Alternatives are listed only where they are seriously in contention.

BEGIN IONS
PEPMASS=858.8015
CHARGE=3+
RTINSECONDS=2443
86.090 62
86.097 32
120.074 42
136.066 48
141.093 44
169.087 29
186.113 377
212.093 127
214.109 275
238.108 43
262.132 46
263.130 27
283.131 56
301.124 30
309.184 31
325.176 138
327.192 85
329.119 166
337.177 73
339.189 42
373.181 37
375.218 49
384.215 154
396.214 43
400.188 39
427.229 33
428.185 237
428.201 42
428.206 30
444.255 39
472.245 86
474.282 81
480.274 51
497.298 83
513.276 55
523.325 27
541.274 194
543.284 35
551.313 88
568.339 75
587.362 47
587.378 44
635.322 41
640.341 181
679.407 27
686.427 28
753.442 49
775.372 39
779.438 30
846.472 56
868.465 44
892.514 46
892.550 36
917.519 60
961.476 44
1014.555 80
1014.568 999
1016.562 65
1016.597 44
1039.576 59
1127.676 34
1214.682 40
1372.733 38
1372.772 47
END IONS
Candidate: (+57.02)-GVIGLAPNLFYGTSIPAC(+57.02)VIVLDK (40%)
Peak annotations: [(86.097, "immonium L/I"), (375.218, "y3+"), (541.274, "internal PAC(+57.02)VI"), (568.339, "b6+"), (587.378, "y5+"), (779.438, "b8+"), (846.472, "y7+"), (892.514, "b9+"), (917.519, "y8+"), (1014.568, "y9+"), (1039.576, "b10+"), (1214.682, "y11+"), (1372.733, "y13+")]

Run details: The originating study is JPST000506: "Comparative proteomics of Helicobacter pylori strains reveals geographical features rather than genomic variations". Experimental condition: organism: Helicobacter pylori. Protein cleavage by trypsin.